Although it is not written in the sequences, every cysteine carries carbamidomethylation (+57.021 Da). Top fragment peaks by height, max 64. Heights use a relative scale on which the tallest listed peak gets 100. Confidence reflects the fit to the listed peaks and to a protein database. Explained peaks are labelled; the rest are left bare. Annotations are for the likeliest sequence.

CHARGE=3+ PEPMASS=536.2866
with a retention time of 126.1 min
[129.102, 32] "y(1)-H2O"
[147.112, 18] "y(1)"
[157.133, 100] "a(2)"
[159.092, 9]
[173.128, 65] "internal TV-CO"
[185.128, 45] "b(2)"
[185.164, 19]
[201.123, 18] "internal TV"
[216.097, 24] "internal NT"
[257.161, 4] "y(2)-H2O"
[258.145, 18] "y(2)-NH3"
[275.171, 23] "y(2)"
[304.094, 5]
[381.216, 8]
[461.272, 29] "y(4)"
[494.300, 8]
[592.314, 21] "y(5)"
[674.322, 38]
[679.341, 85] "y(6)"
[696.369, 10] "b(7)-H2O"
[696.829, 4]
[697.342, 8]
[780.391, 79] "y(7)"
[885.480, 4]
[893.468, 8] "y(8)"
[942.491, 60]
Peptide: ALTVNTNITSMSVQK, probability 99%
Elemental formula: C67H119N19O24S
Precursor error: -1.0 ppm
Matched intensity: 78%
Cleavages seen: 8 of 14
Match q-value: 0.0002
Protein's organism: Pseudomonas putida
Neutral mass: 1605.838 Da

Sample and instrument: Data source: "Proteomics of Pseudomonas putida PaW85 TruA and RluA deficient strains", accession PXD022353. The biological material was derived from Pseudomonas putida KT2440. Experimental condition: strain: PaW85 (KT2440 isogenic); material: whole cells; genotype: wild type; medium: M9 glucose + casamino acids; time: mid-log phase. Proteolysis: trypsin. Acquisition was done on LTQ Orbitrap XL.